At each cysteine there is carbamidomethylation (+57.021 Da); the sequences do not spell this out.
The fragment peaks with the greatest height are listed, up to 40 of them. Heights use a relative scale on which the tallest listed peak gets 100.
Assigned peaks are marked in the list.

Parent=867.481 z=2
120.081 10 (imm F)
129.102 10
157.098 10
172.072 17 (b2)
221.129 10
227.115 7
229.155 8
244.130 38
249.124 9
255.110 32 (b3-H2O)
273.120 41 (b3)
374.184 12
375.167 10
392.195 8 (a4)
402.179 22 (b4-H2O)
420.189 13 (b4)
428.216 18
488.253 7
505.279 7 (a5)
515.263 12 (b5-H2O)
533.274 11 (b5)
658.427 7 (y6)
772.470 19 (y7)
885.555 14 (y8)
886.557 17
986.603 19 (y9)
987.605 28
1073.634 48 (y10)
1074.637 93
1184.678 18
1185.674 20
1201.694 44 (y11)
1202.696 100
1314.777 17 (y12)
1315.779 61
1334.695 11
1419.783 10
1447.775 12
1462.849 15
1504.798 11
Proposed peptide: GNTFLQSTINRTIGVL
Estimated probability: 0.99
Mods: none; Elemental formula: C76H128N22O24; Monoisotopic mass: 1732.9472 Da; Explained intensity: 39%; Backbone bonds with an ion: 9 of 15; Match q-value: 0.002; Protein: Microbial anti-inflammatory molecule (FAEPRAA2165_01342, C7H4X2); Location: 53-68

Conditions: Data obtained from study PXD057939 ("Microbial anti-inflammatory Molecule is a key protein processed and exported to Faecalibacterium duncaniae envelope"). The analysed material came from Faecalibacterium duncaniae. The sample: strain: A2-165; medium: BHIS-GAC (brain heart infusion, yeast extract, glucose, acetate, cysteine); material: culture supernatant; extract: Oasis HLB solid-phase extraction, 10 kDa filtrate (peptides); time: 25 h (late stationary phase). Which protease was used? None; the peptides were measured undigested. The instrument was Orbitrap Fusion Lumos, and the fragmentation method was HCD.